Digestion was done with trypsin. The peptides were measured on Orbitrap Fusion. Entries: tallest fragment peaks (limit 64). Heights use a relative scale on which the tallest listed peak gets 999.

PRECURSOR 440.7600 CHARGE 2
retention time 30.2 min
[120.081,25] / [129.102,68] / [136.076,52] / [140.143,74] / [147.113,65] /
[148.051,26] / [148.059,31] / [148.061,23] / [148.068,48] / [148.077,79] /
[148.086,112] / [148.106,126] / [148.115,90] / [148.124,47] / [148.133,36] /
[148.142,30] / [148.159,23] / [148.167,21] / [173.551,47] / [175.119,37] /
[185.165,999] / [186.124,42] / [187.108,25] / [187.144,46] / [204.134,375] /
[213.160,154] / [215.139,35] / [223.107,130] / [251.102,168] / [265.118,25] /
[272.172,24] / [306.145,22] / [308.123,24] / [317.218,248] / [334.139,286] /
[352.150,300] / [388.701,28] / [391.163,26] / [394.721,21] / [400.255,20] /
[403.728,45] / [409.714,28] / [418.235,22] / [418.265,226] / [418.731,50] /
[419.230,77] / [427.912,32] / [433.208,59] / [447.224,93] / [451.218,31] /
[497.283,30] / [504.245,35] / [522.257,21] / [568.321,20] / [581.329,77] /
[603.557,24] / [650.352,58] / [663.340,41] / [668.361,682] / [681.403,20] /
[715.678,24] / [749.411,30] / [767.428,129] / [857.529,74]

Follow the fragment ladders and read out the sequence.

Taking the precursor at m/z 440.7600 with its charge of 2+, we get a neutral mass of 879.505 Da.

y-ion series, C-terminus onward, starting at 19.018 (water plus a proton):
y1 147.113: +128.095 = K
y2 204.134: +57.021 = G
y3 317.218: +113.084 = L/I
y4 418.265: +101.047 = T
y5 581.329: +163.064 = Y
y6 668.361: +87.032 = S
y7 767.428: +99.067 = V
Remainder from the last y ion to MH+: 113.08 = L/I

Peptide matched to the spectrum: LVSYTIGK, computed mass 879.507 Da. The steps do not tell L from I, so the letters chosen there are not shown by the ladders.

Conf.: high, 99%
Ion assignments: 129.102 = y1-18 | 136.076 = Imm-Y | 147.113 = y1 | 185.165 = a2 | 186.124 = y2-18 | 187.108 = y2-17 | 187.144 = internal TI-28 | 204.134 = y2 | 213.160 = b2 | 215.139 = internal TI | 223.107 = internal SY-28 | 251.102 = internal SY | 265.118 = internal YT | 317.218 = y3 | 334.139 = internal SYT-18 | 352.150 = internal SYT | 400.255 = y4-18 | 418.265 = y4 | 451.218 = internal VSYT | 581.329 = y5 | 650.352 = y6-18 | 668.361 = y6 | 749.411 = y7-18 | 767.428 = y7